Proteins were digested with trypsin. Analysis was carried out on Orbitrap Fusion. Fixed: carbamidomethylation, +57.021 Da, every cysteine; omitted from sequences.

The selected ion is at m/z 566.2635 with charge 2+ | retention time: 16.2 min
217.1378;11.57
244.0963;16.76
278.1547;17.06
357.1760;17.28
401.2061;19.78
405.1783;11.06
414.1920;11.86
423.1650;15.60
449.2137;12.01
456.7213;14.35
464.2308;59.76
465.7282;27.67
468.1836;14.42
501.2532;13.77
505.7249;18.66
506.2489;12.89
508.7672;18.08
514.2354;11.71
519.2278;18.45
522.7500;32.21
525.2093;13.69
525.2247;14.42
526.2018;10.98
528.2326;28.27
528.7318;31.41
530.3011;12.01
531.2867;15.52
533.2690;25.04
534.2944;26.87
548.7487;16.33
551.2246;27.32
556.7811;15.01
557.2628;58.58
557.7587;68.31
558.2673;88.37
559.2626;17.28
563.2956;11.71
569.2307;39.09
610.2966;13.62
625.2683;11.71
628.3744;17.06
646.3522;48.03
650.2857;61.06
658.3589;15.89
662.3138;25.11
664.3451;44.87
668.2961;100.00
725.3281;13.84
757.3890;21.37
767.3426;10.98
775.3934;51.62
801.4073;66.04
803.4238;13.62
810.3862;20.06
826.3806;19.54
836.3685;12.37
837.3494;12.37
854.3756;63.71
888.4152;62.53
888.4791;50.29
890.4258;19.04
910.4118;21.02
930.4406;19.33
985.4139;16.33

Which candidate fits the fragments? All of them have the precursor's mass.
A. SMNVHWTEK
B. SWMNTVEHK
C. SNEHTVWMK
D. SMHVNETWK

SNEHTVWMK (C).

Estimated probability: 99%
Annotation: y2 (278.1547), y6(2+) (401.2061), y7-H2O(2+) (456.7213), y3 (464.2308), y7(2+) (465.7282), b4 (468.1836), y8-NH3(2+) (514.2354), y8(2+) (522.7500), b5-H2O (551.2246), prec-H2O(2+) (557.2628), prec-NH3(2+) (557.7587), y4 (563.2956), b5 (569.2307), b6-H2O (650.2857), y5 (664.3451), b6 (668.2961), y6 (801.4073), a7 (826.3806), b7-H2O (836.3685), b7-NH3 (837.3494), b7 (854.3756), y7 (930.4406), b8 (985.4139)